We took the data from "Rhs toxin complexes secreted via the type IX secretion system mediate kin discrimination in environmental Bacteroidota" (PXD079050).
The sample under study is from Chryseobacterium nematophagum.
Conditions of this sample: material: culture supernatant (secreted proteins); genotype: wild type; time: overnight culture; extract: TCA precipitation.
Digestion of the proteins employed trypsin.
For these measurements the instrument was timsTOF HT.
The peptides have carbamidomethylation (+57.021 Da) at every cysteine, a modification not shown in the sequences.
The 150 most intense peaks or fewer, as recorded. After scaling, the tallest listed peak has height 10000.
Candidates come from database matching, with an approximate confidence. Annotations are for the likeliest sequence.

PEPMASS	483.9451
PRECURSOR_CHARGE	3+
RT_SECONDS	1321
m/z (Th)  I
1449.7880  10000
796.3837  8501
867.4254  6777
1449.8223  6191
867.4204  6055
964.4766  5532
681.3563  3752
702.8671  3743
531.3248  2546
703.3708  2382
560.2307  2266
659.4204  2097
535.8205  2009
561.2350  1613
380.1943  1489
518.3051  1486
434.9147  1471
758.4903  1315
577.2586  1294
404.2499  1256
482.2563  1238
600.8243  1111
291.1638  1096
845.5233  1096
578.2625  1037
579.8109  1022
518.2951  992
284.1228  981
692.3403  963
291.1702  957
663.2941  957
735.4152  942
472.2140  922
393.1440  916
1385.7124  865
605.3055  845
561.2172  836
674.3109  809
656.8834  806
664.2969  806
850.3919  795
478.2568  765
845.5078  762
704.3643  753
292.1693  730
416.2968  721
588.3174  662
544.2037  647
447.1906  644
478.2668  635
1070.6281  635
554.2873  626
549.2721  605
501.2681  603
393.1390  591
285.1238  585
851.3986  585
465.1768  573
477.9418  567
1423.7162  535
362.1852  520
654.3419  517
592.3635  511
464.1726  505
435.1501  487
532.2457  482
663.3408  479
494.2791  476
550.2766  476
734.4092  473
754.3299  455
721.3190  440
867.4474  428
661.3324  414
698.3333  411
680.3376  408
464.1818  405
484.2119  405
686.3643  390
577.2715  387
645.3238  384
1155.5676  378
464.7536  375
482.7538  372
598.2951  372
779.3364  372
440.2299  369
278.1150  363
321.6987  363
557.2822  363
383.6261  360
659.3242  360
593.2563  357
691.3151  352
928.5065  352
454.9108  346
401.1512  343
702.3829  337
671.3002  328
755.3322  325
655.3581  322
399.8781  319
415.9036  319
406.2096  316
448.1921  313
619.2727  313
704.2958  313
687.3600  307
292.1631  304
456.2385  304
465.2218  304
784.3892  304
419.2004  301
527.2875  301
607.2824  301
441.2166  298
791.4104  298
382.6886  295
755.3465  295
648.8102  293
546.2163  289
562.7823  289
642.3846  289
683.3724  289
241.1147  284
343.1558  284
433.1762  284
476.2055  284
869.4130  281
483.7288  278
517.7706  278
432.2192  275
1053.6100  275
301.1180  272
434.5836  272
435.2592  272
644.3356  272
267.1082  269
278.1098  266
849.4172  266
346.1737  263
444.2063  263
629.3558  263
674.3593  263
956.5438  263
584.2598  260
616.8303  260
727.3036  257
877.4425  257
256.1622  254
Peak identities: 416.2968 y3 +KLR | 531.3248 y4 +D | 659.4204 y5 +K | 758.4903 y6 +V | 845.5233 y7 +S | 1070.6281 y9 +PQ | 535.8205 y9^2 | 592.3635 y10^2 +I | 656.8834 y11^2 +Q[+0.9840] | 267.1082 b2 +HQ[+0.9840] | 380.1943 b3 +I | 605.3055 b5 +PQ | 692.3403 b6 +S | 791.4104 b7 +V | 517.7706 b9^2 +KD | 321.6987 y5-NH3^2 | 1053.6100 y9-NH3 | 362.1852 b3-H2O | 629.3558 b11-H2O^2 | 477.9418 precursor-H2O^3 | 478.2668 precursor-NH3^3 | 1449.8223 precursor
Proposed peptides: {"HQ[+0.9840]IPQSVKDKLR": 0.90}
Theoretical neutral mass: 1448.8100 Da
Mass error: +2.4 ppm
Matched intensity: 18%
Bond coverage: 8 of 11
Neutral mass: 1448.813 Da